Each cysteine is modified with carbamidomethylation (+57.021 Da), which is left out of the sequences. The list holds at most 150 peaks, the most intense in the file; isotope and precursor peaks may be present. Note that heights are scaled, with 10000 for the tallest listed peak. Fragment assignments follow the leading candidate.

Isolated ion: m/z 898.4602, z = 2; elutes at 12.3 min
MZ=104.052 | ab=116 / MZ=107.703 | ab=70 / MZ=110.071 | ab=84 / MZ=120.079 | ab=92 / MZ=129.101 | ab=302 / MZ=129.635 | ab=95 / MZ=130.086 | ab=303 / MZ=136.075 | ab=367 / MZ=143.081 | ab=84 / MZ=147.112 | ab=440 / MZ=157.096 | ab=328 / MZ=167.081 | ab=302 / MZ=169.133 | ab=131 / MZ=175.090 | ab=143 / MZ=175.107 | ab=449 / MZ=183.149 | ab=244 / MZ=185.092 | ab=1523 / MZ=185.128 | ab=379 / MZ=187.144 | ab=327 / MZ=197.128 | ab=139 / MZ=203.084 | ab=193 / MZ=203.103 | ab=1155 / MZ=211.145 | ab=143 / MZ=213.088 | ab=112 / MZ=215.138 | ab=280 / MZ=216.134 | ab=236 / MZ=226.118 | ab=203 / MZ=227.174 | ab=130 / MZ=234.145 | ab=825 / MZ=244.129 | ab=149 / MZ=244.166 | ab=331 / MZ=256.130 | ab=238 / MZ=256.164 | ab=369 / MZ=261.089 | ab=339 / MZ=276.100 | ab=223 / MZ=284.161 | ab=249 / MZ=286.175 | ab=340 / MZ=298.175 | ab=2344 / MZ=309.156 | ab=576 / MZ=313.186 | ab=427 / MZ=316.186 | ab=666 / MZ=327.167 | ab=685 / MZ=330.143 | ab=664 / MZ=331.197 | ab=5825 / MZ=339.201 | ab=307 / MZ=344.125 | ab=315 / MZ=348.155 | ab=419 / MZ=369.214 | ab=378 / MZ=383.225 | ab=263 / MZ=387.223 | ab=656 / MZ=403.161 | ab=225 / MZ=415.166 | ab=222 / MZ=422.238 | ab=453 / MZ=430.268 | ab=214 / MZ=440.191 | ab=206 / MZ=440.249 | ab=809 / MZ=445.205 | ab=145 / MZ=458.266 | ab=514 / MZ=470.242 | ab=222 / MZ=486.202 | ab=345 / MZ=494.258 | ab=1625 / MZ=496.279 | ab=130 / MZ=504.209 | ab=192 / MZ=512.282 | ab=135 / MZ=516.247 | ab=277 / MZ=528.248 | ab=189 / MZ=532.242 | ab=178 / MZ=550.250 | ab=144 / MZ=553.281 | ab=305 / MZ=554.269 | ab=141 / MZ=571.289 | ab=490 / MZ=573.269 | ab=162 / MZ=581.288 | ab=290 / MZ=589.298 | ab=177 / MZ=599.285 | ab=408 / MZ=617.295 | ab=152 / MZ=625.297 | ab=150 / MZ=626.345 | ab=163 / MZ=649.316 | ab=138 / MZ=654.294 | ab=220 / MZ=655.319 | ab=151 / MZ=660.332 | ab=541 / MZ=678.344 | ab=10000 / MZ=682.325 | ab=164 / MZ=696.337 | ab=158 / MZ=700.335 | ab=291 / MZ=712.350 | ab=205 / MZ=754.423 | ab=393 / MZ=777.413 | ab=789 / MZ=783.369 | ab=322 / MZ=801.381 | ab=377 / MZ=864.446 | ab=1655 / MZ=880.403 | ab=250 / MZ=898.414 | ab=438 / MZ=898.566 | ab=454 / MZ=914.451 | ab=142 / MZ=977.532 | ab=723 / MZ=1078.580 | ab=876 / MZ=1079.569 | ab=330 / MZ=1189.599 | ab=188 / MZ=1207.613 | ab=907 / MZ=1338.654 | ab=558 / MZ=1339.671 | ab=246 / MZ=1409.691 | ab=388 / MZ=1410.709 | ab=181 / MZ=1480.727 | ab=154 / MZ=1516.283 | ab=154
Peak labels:
y1 147.112
y2 234.145
y3 331.197
y4 494.258
y5 581.288
y6 678.344
y7 777.413
y8 864.446
y9 977.532
y10 1078.580
y11 1207.613
y12 1338.654
y13 1409.691
y14 1480.727
b2 203.103
b3 316.186
b4 387.223
b5 458.266
b6 589.298
y1-H2O 129.101
y1-NH3 130.086
y2-H2O 216.134
y3-H2O 313.186
y6-H2O 660.332
y11-H2O 1189.599
y13-H2O²⁺ 696.337
b2-H2O 185.092
b3-H2O 298.175
b4-H2O 369.214
b5-H2O 440.249
b6-H2O 571.289
b7-H2O 700.335
b8-H2O 801.381
b9-H2O 914.451
a2 175.107
a5 430.268
int. AA 143.081
int. VP-CO 169.133
int. AM-CO 175.090
int. IA 185.128
int. TI-CO 187.144
int. VP 197.128
int. AM 203.084
int. TI 215.138
int. IAA 256.164
int. ME 261.089
int. SVP 284.161
int. TIA 286.175
int. PSY-H2O 330.143
int. PSY 348.155
int. AAME 403.161
int. PSYP 445.205
int. PSYPS 532.242
imm M 104.052
imm Y 136.075
Ranked matches:
1. TTIAAMETISVPSYPSK | 99%
Modifications: none
Calculated monoisotopic mass: 1794.9074 Da
Matched intensity: 77%
Bonds covered: 15 of 16
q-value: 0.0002
Measured neutral mass: 1794.906 Da

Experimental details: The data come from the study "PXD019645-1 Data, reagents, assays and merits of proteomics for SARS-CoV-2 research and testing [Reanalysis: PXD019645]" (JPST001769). The proteins were cleaved with trypsin. Acquisition instrument: Orbitrap Fusion Lumos.